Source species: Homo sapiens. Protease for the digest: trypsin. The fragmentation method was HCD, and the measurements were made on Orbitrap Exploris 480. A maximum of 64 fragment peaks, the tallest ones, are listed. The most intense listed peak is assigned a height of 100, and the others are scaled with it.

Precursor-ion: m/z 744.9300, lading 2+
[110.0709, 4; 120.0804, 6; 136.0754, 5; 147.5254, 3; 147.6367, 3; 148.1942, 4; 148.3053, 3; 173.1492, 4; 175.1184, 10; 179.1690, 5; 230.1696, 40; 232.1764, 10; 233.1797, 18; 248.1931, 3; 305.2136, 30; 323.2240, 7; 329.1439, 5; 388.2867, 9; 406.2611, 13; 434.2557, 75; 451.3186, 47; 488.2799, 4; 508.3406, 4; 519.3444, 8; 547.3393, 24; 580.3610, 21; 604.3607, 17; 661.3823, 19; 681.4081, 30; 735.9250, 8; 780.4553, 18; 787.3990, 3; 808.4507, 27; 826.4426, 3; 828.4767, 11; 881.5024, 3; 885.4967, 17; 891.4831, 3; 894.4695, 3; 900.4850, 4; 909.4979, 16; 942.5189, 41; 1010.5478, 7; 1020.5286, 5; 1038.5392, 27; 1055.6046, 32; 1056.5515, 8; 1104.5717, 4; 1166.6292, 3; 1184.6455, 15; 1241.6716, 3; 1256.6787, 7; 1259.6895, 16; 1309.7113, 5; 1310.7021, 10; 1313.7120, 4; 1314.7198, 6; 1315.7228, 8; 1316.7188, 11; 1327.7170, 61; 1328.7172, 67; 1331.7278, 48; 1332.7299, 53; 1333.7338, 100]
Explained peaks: y1 +K(tmtpro) at 451.3186; y2 +E at 580.3610; y3 +T at 681.4081; y4 +F at 828.4767; y5 +G at 885.4967; y6 +G at 942.5189; y7 +L at 1055.6046; b1 +(tmtpro)-E at 434.2557; b2 +L at 547.3393; b3 +G at 604.3607; b4 +G at 661.3823; b5 +F at 808.4507; b6 +T at 909.4979; b7 +E at 1038.5392; b6-H2O at 891.4831; b7-H2O at 1020.5286; a1 at 406.2611; a2 at 519.3444; a5 at 780.4553; a6 at 881.5024; a7 at 1010.5478; p-H2O^2 at 735.9250; immonium F at 120.0804; intact tag at 305.2136
Proposed peptide: (tmtpro)-ELGGFTEK(tmtpro) (almost certain)
PTMs: a TMTpro tag on the N-terminus and a TMTpro tag on K8
Elemental formula: C55[13C]14H111N11[15N]4O20
Monoisotopic mass: 1487.8481 Da
Matched intensity: 47%
Backbone bonds with an ion: 7 of 7
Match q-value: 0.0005
Source protein: Translocator protein (TSPO, P30536)
Location: 70-77
Observed mass: 1487.845 Da
Residues the ladder does not order: none